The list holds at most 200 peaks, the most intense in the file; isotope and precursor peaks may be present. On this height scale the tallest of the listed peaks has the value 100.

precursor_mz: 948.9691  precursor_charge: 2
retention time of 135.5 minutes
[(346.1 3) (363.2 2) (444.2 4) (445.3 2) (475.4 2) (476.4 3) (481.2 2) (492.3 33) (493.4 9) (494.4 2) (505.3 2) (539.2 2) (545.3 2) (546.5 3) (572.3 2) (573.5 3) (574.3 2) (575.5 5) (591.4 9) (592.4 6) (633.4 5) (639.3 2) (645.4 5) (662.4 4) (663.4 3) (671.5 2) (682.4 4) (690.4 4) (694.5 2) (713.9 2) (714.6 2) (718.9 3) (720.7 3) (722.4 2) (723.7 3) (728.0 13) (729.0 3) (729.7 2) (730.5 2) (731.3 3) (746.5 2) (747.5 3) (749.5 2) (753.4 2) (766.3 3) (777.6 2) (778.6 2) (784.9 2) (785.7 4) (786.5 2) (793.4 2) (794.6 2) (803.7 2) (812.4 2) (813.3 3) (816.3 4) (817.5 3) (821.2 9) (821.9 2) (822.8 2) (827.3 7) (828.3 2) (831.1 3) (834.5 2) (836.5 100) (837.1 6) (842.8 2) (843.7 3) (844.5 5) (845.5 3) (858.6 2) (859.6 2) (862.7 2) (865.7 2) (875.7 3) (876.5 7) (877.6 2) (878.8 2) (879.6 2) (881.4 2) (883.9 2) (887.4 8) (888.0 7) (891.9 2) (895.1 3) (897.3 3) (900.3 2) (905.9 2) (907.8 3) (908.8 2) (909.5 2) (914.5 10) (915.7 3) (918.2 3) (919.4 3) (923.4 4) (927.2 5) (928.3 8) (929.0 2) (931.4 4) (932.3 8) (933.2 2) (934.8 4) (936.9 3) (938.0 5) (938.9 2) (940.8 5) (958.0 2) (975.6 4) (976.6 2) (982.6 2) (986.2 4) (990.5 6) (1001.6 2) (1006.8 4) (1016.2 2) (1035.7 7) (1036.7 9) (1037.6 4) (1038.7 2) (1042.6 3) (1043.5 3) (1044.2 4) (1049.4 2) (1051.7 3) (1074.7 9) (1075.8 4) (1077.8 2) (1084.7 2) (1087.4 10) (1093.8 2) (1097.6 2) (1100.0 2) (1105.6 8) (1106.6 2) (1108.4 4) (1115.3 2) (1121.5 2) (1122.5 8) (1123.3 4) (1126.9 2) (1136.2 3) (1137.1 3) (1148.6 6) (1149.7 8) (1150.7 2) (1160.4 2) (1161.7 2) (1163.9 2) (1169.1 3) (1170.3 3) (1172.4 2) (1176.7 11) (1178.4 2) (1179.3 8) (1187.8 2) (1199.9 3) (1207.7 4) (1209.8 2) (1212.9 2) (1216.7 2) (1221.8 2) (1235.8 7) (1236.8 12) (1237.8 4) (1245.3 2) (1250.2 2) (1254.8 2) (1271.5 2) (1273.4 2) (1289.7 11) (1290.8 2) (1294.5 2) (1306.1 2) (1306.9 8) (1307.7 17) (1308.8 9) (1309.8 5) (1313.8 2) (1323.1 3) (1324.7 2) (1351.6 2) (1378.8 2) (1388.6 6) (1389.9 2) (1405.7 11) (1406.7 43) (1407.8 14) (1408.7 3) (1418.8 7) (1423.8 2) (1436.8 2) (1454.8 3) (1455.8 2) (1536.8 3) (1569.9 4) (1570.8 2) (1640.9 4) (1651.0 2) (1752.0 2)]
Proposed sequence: [Carbamidomethyl]-SLADFASLC[Carbamidomethyl]FHVPFTK
Match confidence: 0.45
Other possibilities: SLAD[Carbamidomethyl]FASLC[Carbamidomethyl]FHVPFTK - 0.20
Neutral mass: 1895.924 Da
Fragment ions, taking the likeliest candidate: b4 444.2, y4 492.3, y4 13C 493.4, y5 or b5 591.4, b6 662.4, b7-H2O 731.3, b8-H2O 844.5, b8-H2O 13C 845.5, y8 1035.7, y9 1148.6, y10 1235.8, y11-NH3 1289.7, y11-NH3 13C 1290.8, b12 1405.7

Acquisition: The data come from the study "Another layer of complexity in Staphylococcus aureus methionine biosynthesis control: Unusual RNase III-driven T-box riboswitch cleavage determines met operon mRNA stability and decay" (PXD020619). Taxonomy: Staphylococcus aureus subsp. aureus str. Newman. Experimental condition: strain: Newman; material: cells; medium: chemically defined medium without methionine; treatment: methionine addition after methionine deprivation; dose: 10 mM methionine; time: 240 min after methionine addition; method: Orbitrap Elite, label-free. Proteins were digested with trypsin. The peptide ions were fragmented by CID. Low-resolution MS/MS; allow 0.5 m/z on fragment masses.